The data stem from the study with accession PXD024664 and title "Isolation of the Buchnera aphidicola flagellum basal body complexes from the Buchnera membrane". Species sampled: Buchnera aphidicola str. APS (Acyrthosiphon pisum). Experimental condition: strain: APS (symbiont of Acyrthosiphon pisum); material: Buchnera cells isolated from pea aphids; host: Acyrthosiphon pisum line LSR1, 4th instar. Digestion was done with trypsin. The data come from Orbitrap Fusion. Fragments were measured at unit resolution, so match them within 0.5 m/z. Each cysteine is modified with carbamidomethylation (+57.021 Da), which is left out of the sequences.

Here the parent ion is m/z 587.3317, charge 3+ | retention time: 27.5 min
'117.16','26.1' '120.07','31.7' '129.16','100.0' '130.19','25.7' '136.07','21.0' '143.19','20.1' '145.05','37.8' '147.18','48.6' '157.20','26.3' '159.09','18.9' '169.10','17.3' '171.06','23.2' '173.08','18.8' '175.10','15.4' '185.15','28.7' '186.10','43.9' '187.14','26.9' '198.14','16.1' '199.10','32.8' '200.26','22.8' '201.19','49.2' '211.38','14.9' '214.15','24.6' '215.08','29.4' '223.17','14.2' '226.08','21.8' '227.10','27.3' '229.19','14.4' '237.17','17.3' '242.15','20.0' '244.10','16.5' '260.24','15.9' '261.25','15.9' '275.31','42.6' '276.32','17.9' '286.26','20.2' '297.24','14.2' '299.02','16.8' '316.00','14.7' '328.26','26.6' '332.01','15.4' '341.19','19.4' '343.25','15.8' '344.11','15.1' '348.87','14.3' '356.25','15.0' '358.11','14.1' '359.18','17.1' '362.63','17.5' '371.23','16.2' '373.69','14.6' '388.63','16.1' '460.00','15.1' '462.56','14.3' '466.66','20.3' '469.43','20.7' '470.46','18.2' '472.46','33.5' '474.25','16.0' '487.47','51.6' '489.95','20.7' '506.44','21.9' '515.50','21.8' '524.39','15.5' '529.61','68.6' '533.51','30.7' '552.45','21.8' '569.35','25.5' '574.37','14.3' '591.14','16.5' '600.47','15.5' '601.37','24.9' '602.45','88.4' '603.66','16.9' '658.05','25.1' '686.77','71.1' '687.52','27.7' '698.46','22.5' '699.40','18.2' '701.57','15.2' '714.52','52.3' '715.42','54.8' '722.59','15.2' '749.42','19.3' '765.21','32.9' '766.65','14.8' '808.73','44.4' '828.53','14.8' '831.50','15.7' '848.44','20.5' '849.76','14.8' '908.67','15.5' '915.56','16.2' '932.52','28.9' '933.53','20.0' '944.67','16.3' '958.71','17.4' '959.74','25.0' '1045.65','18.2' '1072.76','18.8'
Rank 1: GSSTLNKEDIIDVIKK (confident, 99%)
Molecular formula: C76H134N20O27 | Calculated monoisotopic mass: 1758.9727 Da | Error: +0.3 ppm | Bonds covered: 13 of 15 | Protein: DNA-directed RNA polymerase subunit beta (rpoB, P57146) | Residues: 416-431 | Order taken from the database: G1-S2, N6-K7
Ions assigned: 117.16 = a2, 129.16 = y1-H2O, 145.05 = b2, 147.18 = y1, 214.15 = b3-H2O, 275.31 = y2, 469.43 = y4-H2O, 472.46 = y8++, 487.47 = y4, 602.45 = y5, 658.05 = y11++, 686.77 = b13++, 698.46 = y6-NH3, 714.52 = y12++, 715.42 = y6, 765.21 = y13++, 808.73 = y14++, 828.53 = y7, 932.52 = b9, 933.53 = b9 M+1, 1045.65 = b10, 1072.76 = y9